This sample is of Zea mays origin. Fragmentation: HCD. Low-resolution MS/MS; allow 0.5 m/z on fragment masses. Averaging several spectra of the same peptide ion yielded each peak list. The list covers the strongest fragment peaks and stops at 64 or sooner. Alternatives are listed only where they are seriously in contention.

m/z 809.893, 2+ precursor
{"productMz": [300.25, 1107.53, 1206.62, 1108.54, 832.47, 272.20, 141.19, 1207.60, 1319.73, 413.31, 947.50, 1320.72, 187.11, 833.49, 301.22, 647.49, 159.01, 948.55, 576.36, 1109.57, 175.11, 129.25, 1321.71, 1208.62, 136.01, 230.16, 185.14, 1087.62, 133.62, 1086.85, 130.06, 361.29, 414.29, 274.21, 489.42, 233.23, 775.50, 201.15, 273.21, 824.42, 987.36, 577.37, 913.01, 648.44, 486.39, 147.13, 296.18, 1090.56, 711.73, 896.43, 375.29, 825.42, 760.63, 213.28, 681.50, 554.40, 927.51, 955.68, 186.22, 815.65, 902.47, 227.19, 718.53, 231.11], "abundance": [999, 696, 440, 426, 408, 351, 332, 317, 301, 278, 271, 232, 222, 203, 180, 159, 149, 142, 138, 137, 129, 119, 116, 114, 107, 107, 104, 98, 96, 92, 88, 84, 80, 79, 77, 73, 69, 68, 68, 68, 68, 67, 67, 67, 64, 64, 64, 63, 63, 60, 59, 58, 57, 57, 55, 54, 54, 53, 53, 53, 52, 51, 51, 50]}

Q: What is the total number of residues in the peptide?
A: Peptide length = 14 residues.

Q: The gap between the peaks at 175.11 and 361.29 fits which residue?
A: For a gap of 186.18, the match is tryptophan (W), with residue mass 186.08.

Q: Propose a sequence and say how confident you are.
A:
  LWLVC[+57.0215]DGQASGAWR (prob. 0.99)

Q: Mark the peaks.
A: y1 175.11 | y2 361.29 | y4 489.42 | y5 576.36 | y6 647.49 | y7 775.50 | y8 832.47 | y9 947.50 | y10 1107.53 | y10^2 554.40 | y11 1206.62 | y12 1319.73 | b2 300.25 | b3 413.31 | y10-17 1090.56 | a2 272.20 | imm. W 159.01 | y5 iso1 577.37 | y6 iso1 648.44 | y8 iso1 833.49 | y9 iso1 948.55 | y10 iso1 1108.54 | y11 iso1 1207.60 | y12 iso1 1320.72